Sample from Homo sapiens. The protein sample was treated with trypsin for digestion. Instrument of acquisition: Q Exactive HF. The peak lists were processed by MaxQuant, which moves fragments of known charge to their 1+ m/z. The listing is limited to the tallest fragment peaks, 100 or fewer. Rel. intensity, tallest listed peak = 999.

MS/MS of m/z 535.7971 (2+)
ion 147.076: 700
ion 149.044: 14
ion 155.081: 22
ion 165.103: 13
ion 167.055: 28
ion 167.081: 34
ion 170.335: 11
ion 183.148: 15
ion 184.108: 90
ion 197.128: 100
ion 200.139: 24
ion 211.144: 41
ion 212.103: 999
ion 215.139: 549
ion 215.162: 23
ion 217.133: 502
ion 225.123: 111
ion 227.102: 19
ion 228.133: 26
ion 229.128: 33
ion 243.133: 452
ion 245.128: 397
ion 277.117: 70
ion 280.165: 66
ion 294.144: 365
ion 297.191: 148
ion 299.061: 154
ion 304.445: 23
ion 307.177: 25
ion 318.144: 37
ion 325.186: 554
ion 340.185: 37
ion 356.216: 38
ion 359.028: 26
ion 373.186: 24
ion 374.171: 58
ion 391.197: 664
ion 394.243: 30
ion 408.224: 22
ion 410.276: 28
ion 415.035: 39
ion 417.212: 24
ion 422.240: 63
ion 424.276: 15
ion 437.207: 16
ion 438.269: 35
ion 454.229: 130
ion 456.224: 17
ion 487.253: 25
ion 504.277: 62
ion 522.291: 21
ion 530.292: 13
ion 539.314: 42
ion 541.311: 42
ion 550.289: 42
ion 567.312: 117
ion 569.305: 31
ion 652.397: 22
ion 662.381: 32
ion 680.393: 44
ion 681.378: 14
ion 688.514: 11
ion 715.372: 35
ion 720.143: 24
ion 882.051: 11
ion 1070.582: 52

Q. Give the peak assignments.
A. PN internal at 212.103; y1+ at 147.076; y3+ at 391.197; IPN internal at 325.186; a2+ at 215.139; PF-CO internal at 217.133; b2+ at 243.133; PF internal at 245.128; y2+ at 294.144; b5+ at 567.312; b2-H2O+ at 225.123; PN-CO internal at 184.108; y2-NH3+ at 277.117; PNIP internal at 422.240; y4+ at 504.277; y3-NH3+ at 374.171; precursor+ at 1070.582; b6+ at 680.393; a5+ at 539.314; b5-NH3+ at 550.289; IP internal at 211.144; b3+ at 356.216; y6+ at 715.372; LIPN internal at 438.269; b6-H2O+ at 662.381; PNIPF internal at 569.305; NI internal at 228.133; y4-NH3+ at 487.253; NI-CO internal at 200.139; y3-H2O+ at 373.186; a6+ at 652.397; IP-CO internal at 183.148

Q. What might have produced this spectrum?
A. ELIPNIPFQ
Confidence: secure, 99%

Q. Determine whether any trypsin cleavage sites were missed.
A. No site was missed.

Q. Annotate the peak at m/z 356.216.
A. Assignment for m/z 356.216: b3+, i.e. the first 3 residues (ELI), charge 1+.

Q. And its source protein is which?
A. Pyruvate carboxylase, mitochondrial (PC, P11498), residues 632 to 640.

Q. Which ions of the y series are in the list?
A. y1, y2, y3, y4 and y6.